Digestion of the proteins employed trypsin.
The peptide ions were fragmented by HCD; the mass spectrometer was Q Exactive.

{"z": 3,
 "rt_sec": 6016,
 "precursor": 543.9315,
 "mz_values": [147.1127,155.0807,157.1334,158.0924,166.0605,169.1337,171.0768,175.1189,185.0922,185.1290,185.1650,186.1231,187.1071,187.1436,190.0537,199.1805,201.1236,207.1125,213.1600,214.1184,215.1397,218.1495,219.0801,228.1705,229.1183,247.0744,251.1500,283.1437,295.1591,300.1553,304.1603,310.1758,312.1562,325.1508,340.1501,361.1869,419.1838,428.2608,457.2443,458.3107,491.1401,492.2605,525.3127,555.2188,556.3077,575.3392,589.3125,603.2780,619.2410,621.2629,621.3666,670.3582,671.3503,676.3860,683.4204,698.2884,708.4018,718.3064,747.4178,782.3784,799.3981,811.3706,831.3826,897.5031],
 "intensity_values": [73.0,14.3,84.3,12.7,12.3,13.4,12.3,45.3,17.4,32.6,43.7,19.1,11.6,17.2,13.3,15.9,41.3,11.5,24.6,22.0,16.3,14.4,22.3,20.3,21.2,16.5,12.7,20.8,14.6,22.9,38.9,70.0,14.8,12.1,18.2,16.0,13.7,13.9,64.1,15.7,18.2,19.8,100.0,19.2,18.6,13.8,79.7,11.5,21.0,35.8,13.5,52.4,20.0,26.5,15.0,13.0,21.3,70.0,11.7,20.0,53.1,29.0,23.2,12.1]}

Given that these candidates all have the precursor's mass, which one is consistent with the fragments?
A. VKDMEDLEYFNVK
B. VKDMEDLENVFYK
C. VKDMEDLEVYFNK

Answer: B

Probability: 99%
Peak identities: 147.1127 is y1, 718.3064 is b6, 310.1758 is y2, 457.2443 is y3, 799.3981 is y6, 670.3582 is y5, 228.1705 is b2, 782.3784 is y6-NH3, 556.3077 is y4, 491.1401 is int DMED, 361.1869 is int NVF, 603.2780 is b5